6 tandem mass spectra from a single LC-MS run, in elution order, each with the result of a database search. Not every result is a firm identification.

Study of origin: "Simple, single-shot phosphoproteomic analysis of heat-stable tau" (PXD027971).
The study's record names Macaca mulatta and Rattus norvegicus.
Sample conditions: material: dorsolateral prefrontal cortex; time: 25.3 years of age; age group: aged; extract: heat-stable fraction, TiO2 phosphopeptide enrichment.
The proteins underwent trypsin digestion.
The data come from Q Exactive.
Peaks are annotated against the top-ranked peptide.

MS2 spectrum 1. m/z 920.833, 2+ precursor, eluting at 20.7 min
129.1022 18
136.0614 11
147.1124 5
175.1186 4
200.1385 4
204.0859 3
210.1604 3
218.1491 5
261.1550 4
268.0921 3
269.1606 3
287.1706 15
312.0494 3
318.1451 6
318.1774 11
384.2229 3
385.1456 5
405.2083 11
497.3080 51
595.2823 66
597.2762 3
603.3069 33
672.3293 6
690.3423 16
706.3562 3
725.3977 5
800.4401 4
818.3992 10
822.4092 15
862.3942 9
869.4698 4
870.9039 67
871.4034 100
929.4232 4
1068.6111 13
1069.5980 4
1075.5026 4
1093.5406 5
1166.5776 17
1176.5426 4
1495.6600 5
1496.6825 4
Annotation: 147.1124 y1; 261.1550 y3; 318.1774 y4; 405.2083 y5; 603.3069 y7; 690.3423 y8; 818.3992 y9; 1075.5026 y11; 1176.5426 y12; 129.1022 y1-H2O; 672.3293 y8-H2O; 929.4232 y10-NH3
Call: S(ph)QSS(ph)DTEQQSPTSGGGK
Estimated confidence: 45%
Lower-ranked matches: S(ph)QS(ph)SDTEQQSPTSGGGK (40%); SQS(ph)S(ph)DTEQQSPTSGGGK (5%)
Localization is not certain.

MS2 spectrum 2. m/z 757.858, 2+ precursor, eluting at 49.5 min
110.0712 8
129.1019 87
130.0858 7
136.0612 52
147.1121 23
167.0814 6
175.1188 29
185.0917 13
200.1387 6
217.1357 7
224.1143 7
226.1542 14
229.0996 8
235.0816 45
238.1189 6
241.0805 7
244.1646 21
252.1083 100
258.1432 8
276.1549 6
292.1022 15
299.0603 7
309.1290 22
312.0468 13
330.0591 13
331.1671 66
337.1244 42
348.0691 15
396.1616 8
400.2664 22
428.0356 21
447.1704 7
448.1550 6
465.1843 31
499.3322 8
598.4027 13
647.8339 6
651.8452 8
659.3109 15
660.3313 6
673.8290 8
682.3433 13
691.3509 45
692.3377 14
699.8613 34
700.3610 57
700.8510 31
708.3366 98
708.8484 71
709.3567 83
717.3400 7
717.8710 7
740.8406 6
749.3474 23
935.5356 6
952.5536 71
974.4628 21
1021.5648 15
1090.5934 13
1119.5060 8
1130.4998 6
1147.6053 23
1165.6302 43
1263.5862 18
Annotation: 147.1121 y1; 244.1646 y2; 400.2664 y3; 499.3322 y4; 598.4027 y5; 952.5536 y8; 252.1083 b2; 309.1290 b3; 396.1616 b4; 129.1019 y1-H2O; 130.0858 y1-NH3; 226.1542 y2-H2O; 935.5356 y8-NH3; 1021.5648 y9-H3PO4; 1165.6302 y11-H3PO4; 651.8452 y12-H3PO4^2; 235.0816 b2-NH3; 292.1022 b3-NH3; 465.1843 b5-H3PO4; 224.1143 a2; 749.3474 precursor-NH3^2; 110.0712 immonium H
Call: NHGSS(ph)PEQVVRPK
Estimated confidence: 98%

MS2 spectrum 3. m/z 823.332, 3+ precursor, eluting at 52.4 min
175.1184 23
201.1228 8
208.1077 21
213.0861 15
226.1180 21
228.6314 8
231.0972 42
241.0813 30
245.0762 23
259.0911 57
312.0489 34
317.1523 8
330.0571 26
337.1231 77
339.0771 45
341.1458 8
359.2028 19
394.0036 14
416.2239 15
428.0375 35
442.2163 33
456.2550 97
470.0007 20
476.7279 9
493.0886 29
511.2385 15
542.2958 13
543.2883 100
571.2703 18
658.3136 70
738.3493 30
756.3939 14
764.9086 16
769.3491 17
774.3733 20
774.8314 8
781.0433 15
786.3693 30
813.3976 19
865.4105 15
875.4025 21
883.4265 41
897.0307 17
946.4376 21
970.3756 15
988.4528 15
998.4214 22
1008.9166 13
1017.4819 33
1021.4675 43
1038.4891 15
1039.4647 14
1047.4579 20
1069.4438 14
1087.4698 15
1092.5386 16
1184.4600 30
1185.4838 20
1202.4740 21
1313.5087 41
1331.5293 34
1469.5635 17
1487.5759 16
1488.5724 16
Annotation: 175.1184 y1; 359.2028 y3; 456.2550 y4; 228.6314 y4^2; 543.2883 y5; 658.3136 y6; 786.3693 y7; 883.4265 y8; 442.2163 y8^2; 259.0911 b2; 1202.4740 b10; 1331.5293 b11; 769.3491 y7-NH3; 865.4105 y8-H2O; 476.7279 y9-H3PO4^2; 1039.4647 y10-H3PO4; 241.0813 b2-H2O; 970.3756 b8-H2O; 1069.4438 b9-H2O; 1184.4600 b10-H2O; 1313.5087 b11-H2O; 1487.5759 b13-H3PO4; 231.0972 a2; 226.1180 int(PQ); 245.0762 int(DE); 341.1458 int(PQD); 1488.5724 b13-H3PO4 iso1
Call: EEVDEDRDVDESS(ph)PQDSPPSR
Estimated confidence: 98%

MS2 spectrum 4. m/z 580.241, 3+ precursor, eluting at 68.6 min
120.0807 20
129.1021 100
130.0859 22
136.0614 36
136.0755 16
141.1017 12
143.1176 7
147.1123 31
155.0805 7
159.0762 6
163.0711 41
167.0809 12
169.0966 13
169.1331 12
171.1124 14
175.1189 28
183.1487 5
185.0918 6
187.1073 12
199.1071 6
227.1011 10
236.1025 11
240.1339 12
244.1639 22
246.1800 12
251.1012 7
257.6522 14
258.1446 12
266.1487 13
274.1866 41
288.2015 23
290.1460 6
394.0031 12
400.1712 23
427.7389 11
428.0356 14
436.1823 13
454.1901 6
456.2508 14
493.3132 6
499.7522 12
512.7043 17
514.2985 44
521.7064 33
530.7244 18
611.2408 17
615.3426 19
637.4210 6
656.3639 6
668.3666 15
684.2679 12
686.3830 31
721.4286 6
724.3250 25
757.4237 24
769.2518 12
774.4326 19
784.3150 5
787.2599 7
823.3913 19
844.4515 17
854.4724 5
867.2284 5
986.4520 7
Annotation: 175.1189 y1; 288.2015 y2; 514.2985 y4; 257.6522 y4^2; 615.3426 y5; 686.3830 y6; 757.4237 y7; 854.4724 y8; 427.7389 y8^2; 668.3666 y6-H2O; 167.0809 b2-H3PO4; 787.2599 b8-H3PO4; 867.2284 b8-H2O; 240.1339 int(PAA); 454.1901 int(PPDGS)
Call: S(ph)PS(ph)PPDGSPAATPEIR
Estimated confidence: 55%
Lower-ranked matches: SPS(ph)PPDGS(ph)PAATPEIR (30%); S(ph)PSPPDGS(ph)PAATPEIR (10%)
Localization is not certain.

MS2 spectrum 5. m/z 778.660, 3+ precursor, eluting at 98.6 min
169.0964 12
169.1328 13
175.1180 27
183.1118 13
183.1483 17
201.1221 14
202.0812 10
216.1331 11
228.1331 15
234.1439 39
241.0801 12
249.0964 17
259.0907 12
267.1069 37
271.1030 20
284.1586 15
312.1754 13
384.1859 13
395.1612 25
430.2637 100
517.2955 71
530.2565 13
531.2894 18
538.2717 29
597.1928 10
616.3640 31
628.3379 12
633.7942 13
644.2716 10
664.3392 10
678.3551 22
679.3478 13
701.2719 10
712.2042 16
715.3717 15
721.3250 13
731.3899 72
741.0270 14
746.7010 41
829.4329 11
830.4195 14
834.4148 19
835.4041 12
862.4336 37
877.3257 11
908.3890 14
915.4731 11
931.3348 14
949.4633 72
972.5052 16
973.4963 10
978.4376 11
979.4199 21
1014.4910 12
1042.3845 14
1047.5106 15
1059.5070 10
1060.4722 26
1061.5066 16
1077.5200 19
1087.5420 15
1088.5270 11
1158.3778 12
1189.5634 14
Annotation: 234.1439 y2; 430.2637 y4; 517.2955 y5; 616.3640 y6; 731.3899 y7; 862.4336 y8; 949.4633 y9; 1077.5200 y10; 202.0812 b2; 597.1928 b5; 1158.3778 b10; 216.1331 y2-H2O; 1059.5070 y10-H2O; 530.2565 y10-H2O^2; 271.1030 b3-H3PO4; 384.1859 b4-H3PO4; 701.2719 b7-H3PO4; 228.1331 int(VQ); 241.0801 int(EE-H2O); 259.0907 int(EE); 284.1586 int(VSP)
Call: SNS(ph)LDDSTEEVQSMDVSPVSK
Estimated confidence: 80%
Lower-ranked matches: S(ph)NSLDDSTEEVQSMDVSPVSK (10%); SNSLDDS(ph)TEEVQSMDVSPVSK (5%)
Localization is not certain.

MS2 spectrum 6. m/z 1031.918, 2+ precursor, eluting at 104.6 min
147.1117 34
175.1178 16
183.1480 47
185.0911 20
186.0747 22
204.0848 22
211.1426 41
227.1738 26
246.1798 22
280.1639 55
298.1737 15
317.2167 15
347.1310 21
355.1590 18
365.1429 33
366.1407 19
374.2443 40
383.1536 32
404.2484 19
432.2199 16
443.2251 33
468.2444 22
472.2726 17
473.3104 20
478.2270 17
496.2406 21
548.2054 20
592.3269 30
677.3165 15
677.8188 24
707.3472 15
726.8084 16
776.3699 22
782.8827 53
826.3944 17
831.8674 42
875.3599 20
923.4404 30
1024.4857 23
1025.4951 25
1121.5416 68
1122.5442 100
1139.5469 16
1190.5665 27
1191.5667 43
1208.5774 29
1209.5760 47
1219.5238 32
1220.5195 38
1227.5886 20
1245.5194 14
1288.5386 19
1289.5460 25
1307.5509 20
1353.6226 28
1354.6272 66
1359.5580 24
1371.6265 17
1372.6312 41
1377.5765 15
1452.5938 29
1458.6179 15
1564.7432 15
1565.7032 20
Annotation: 147.1117 y1; 246.1798 y2; 317.2167 y3; 404.2484 y4; 592.3269 y6; 707.3472 y7; 1219.5238 y11; 776.3699 y8-H3PO4; 923.4404 y9-H3PO4; 1024.4857 y10-H3PO4; 1121.5416 y11-H3PO4; 1208.5774 y12-H3PO4; 1288.5386 y12-H2O; 1371.6265 y13-H3PO4; 1452.5938 y13-NH3; 831.8674 y15-NH3^2; 383.1536 b4-H3PO4; 496.2406 b5-H3PO4; 1025.4951 y10-H3PO4 iso1; 1220.5195 y11 iso1; 1289.5460 y12-H2O iso1
Call: ESS(ph)PLYSPTFS(ph)DSTSAVK
Estimated confidence: 70%
Lower-ranked matches: ES(ph)SPLYSPTFS(ph)DSTSAVK (15%); ESSPLYS(ph)PTFS(ph)DSTSAVK (5%)
Localization is not certain.